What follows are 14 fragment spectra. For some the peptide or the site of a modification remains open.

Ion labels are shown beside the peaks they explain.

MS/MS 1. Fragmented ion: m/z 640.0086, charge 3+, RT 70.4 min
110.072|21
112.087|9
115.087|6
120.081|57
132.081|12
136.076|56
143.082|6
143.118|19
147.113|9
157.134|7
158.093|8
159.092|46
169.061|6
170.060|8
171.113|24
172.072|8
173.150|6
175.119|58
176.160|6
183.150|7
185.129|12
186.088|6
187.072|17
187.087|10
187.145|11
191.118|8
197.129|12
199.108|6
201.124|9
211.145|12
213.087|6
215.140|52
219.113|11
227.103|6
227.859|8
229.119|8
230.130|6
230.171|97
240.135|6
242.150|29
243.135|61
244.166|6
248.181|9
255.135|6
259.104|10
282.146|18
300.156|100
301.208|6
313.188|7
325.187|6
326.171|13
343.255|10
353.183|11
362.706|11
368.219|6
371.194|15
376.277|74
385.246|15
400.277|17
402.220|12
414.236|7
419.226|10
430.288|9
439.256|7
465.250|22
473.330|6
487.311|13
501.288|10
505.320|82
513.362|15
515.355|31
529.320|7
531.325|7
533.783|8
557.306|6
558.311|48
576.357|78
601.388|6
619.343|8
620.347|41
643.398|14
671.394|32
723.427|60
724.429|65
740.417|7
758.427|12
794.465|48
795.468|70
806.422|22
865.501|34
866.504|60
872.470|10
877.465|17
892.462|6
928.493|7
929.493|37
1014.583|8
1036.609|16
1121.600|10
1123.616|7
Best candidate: none found

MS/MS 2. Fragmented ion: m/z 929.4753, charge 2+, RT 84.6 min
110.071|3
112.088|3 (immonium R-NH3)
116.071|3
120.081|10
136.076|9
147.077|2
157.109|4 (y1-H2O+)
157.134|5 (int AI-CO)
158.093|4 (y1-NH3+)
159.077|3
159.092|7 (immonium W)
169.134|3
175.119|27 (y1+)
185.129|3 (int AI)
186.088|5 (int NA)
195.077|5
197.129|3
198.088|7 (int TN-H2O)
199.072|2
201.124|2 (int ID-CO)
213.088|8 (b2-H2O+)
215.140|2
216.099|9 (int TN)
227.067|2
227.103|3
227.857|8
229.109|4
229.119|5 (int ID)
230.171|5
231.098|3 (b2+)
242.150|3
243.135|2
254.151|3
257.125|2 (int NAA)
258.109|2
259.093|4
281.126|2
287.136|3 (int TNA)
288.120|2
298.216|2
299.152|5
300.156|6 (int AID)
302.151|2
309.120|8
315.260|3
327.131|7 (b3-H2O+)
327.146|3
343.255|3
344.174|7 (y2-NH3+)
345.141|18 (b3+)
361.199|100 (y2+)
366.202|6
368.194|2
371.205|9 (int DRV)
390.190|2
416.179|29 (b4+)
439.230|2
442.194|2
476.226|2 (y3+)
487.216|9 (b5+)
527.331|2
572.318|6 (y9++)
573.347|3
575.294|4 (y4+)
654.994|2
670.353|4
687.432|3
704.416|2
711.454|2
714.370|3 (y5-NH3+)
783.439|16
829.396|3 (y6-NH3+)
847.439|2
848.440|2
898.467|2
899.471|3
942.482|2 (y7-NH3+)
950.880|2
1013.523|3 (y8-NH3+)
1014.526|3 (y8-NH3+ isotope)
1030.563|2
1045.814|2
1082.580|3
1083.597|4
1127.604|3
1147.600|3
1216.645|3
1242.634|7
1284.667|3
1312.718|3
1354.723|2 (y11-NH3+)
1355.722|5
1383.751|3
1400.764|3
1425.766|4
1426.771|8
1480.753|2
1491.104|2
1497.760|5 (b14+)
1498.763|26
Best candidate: [Acetyl]-STNAAIDLALDRVDWR
Estimated confidence: high
Competing matches: none
Calculated mass: 1856.9381 Da | Precursor mass error: -1.1 ppm | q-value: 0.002

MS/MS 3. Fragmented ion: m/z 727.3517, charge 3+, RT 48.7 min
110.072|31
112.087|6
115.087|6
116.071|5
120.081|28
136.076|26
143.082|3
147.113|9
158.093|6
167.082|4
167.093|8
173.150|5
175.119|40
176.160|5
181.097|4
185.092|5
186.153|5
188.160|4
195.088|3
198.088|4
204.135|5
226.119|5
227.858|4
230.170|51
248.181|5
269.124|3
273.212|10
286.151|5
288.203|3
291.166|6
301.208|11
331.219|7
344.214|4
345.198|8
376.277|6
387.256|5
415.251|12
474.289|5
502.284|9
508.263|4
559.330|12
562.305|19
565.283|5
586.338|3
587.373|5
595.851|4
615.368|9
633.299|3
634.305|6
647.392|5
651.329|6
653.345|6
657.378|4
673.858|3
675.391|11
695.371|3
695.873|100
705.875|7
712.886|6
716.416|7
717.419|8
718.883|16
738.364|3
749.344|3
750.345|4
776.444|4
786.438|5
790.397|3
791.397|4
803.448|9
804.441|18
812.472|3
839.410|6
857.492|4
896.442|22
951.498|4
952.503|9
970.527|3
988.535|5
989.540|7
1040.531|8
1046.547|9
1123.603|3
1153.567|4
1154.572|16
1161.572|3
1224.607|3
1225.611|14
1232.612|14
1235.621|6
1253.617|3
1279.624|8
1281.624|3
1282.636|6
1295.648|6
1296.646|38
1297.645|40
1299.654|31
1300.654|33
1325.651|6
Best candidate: not identified

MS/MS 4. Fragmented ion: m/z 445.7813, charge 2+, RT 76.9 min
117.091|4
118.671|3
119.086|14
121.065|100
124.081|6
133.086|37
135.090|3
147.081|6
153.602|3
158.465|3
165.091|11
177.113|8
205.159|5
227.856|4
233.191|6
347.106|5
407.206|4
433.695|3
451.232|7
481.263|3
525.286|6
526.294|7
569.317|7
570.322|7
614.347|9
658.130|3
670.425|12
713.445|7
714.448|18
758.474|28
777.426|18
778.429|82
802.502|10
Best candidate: none found

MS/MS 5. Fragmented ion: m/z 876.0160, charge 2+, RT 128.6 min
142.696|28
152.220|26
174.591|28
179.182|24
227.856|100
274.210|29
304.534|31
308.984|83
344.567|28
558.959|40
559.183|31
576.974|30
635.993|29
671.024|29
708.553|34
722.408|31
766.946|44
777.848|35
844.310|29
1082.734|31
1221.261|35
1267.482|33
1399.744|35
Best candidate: unknown

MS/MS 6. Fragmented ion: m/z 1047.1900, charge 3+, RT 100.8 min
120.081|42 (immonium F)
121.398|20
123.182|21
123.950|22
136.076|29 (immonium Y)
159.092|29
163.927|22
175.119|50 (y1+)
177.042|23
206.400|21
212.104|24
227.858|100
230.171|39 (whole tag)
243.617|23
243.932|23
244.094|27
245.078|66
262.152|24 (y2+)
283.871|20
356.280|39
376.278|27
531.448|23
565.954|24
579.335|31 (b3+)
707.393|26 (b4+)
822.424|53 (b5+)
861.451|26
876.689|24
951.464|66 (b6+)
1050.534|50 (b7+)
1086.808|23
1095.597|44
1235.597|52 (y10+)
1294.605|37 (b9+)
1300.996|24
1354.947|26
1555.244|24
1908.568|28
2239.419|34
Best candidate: [TMT6plex]-TFTQDEVDELVDLGLPYDLEQDLSR
Estimated confidence: fairly high
Competing matches: none
Calculated mass: 3138.5448 Da | Precursor mass error: +1.1 ppm | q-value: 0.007 | Protein: IP04131p (Dmel\CG12883, Q9VB09) | Position in protein: 86-110

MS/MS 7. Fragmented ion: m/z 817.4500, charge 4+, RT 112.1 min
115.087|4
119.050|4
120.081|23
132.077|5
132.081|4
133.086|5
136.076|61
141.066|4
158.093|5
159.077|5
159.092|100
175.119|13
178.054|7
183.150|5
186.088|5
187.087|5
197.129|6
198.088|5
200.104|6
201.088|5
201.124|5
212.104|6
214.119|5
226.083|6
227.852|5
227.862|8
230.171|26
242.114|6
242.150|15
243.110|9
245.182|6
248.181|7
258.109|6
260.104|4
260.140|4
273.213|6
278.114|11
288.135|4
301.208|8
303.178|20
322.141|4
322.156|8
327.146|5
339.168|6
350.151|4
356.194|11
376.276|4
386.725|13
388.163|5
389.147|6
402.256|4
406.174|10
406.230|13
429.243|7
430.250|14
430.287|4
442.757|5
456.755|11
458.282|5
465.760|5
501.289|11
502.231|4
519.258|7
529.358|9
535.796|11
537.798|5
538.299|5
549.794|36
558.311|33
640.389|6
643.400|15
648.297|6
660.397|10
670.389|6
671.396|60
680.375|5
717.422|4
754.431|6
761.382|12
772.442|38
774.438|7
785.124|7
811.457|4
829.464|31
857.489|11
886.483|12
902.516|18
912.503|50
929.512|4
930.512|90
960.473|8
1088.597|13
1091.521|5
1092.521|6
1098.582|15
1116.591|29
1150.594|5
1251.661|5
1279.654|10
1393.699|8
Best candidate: unidentified

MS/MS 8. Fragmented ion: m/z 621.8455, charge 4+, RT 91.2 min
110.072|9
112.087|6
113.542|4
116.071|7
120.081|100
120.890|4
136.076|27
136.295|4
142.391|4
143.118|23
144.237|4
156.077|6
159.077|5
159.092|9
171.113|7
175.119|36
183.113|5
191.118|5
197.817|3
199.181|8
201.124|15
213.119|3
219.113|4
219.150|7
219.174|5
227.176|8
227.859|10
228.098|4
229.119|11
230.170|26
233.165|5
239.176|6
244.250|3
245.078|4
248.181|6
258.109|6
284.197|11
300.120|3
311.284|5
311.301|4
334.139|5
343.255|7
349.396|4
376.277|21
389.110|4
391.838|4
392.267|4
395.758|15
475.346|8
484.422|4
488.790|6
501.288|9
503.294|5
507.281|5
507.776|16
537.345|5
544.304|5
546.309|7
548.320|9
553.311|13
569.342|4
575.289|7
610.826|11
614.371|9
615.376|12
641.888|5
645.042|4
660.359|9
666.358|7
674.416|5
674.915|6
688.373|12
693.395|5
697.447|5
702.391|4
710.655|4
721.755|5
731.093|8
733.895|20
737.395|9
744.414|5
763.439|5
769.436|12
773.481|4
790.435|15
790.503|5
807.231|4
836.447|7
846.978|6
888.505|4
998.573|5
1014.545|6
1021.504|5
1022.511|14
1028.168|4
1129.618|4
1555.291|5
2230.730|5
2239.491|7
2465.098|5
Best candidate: unidentified

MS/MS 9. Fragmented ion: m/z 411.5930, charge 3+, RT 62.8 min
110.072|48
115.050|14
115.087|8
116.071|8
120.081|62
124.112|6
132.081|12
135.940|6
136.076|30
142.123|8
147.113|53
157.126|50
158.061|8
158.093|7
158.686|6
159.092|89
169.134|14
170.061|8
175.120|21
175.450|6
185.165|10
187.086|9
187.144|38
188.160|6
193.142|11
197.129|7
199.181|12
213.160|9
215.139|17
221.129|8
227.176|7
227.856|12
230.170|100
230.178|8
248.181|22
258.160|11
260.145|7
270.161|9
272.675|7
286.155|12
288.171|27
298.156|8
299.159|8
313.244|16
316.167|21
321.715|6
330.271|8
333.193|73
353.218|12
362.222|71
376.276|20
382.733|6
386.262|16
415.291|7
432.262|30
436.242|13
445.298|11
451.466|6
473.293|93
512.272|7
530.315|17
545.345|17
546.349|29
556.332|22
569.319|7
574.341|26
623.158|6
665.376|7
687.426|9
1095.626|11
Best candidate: no reliable match

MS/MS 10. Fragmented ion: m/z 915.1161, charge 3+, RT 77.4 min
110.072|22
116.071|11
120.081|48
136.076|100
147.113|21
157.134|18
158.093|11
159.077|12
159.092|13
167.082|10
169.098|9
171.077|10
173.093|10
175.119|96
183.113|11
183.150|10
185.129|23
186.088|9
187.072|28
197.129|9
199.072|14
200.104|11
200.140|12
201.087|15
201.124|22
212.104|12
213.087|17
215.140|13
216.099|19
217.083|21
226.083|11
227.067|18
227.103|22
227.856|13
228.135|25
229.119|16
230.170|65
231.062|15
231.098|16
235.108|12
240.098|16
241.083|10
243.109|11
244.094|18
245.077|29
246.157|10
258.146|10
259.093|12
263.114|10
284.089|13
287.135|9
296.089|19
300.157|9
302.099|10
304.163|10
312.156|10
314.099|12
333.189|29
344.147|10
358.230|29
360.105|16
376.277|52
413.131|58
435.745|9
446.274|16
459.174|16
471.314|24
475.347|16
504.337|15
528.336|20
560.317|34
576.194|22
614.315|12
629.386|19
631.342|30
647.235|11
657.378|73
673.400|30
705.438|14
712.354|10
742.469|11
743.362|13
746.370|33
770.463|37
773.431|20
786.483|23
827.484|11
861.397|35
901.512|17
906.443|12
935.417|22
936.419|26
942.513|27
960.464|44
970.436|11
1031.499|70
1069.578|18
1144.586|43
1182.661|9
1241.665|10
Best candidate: no confident match

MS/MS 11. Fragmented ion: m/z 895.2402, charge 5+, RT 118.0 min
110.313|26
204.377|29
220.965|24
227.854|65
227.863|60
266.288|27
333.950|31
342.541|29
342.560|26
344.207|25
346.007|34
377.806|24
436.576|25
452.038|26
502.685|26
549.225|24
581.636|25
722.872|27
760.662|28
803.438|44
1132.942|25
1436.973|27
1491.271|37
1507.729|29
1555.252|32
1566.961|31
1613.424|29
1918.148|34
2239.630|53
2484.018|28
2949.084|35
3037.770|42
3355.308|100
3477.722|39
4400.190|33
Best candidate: not identified

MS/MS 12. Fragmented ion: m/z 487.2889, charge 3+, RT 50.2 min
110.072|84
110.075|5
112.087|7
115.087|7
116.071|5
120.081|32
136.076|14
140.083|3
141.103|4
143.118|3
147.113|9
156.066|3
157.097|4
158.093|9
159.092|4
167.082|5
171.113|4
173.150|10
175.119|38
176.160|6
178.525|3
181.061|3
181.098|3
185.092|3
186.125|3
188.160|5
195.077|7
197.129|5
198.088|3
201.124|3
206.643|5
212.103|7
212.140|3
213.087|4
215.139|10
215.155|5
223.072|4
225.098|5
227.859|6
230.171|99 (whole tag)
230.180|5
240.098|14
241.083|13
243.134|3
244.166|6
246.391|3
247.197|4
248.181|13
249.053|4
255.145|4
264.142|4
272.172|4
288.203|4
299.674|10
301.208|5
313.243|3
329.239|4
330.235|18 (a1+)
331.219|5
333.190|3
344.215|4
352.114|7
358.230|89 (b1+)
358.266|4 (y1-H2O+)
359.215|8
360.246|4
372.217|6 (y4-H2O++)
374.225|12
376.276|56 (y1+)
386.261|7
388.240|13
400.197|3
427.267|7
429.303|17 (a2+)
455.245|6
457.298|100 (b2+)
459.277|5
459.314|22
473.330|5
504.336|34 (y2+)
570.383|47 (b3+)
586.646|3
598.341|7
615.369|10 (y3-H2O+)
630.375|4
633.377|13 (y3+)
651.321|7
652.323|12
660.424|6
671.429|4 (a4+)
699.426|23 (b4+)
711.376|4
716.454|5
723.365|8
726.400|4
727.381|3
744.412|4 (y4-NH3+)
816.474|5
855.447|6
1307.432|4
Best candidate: [TMT6plex]-QVLEQEQK[TMT6plex]
Estimated confidence: fairly high
Competing matches: none
Calculated mass: 1458.8448 Da | Precursor mass error: +0.1 ppm | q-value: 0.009 | Protein: LD30467p (M1BP, Q9VHM3) | Position in protein: 398-405

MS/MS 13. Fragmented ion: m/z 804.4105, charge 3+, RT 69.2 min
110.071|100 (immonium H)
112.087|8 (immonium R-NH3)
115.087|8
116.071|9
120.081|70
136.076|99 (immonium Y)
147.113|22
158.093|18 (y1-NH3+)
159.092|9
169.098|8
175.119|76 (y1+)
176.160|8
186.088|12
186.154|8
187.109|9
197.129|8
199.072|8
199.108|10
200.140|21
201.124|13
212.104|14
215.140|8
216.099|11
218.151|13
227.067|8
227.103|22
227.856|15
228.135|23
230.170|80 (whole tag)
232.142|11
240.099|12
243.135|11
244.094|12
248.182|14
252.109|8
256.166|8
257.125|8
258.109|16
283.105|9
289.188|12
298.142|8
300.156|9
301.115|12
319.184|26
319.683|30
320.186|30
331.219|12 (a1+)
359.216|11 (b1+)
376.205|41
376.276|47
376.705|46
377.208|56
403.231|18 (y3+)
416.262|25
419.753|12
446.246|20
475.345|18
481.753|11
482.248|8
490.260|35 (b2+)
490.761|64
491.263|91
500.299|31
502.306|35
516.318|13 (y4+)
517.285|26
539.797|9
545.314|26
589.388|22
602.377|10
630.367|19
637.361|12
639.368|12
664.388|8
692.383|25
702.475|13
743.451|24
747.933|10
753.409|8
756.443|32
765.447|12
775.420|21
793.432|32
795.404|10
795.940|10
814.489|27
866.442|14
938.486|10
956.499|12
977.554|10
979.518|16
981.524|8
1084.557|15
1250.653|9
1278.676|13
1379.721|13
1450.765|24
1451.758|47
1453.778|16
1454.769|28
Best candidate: [TMT6plex]-EMHGYNK[TMT6plex]DGNYQLEVR
Estimated confidence: low
Competing matches: none

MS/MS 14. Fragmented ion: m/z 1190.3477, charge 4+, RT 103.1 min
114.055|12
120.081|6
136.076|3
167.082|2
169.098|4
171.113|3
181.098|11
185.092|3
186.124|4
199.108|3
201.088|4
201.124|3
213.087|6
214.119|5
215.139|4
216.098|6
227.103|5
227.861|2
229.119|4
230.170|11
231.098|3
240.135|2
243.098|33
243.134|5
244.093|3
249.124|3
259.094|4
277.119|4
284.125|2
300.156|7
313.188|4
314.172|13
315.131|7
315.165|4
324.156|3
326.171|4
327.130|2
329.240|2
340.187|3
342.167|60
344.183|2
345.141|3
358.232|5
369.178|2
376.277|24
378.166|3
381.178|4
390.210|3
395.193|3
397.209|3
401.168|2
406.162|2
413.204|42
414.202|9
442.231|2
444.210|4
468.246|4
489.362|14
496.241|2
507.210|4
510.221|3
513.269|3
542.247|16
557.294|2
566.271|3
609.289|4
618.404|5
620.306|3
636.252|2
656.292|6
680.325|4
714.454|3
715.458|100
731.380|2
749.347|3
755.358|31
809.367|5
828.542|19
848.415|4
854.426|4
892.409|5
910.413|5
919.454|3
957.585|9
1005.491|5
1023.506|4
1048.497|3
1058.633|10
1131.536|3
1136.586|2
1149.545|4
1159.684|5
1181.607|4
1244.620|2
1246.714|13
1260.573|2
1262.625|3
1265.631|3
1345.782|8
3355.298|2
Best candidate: no confident match

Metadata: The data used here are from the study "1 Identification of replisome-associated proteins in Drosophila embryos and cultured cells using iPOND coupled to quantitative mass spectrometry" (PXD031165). Derived from Drosophila melanogaster. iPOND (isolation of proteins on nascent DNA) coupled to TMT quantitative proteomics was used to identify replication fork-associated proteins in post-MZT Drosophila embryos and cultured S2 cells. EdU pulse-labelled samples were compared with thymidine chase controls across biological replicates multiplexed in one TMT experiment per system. Recorded for this sample: extract: iPOND streptavidin pull-down of EdU-labelled nascent chromatin; multiplexed conditions: EdU pulse and thymidine chase replicates. Proteins were proteolysed with trypsin. The experiment used HCD for fragmentation.